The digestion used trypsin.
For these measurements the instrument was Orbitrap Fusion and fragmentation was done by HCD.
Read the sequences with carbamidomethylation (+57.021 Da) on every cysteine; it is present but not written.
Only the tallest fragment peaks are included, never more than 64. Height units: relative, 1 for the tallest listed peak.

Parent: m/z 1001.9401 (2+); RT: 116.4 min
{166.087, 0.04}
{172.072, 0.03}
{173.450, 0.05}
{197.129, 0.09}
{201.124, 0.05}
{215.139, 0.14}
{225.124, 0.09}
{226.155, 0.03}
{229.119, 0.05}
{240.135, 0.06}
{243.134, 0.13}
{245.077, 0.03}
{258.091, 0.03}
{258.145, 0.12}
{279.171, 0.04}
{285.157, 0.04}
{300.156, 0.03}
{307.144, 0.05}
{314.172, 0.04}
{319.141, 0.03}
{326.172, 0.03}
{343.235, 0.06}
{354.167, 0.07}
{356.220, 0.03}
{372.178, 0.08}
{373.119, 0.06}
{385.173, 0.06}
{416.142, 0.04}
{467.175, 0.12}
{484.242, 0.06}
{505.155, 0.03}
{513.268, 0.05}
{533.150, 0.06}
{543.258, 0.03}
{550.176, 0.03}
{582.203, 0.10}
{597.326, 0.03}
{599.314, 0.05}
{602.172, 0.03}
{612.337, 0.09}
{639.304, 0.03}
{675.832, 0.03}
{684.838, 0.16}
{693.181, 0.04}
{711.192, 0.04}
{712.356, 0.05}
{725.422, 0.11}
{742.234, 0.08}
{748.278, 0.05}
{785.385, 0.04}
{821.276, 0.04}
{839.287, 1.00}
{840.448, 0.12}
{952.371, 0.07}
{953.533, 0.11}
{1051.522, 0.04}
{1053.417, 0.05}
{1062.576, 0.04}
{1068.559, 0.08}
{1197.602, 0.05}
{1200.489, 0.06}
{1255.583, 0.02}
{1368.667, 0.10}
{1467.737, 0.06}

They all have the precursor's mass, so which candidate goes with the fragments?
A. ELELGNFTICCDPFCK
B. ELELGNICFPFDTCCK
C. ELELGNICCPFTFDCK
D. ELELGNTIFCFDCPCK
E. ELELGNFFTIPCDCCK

The answer is ELELGNFFTIPCDCCK, option E.

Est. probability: 99%
Fragment assignments: 839.287 y6, 215.139 a2, 243.134 b2, 467.175 y3, 582.203 y4, 225.124 b2-H2O, 372.178 b3, 742.234 y5, 952.371 y7, 354.167 b3-H2O, 533.150 int(PCDC), 373.119 int(PCD), 1200.489 y9, 1053.417 y8, 307.144 y2, 821.276 y6-H2O, 785.385 b7-H2O, 1051.522 b9, 693.181 int(PCDCC), 285.157 int(LGN), 300.156 int(ELG), 172.072 int(GN), 319.141 int(GNF), 258.091 int(PC), 639.304 b6-NH3, 356.220 int(LEL)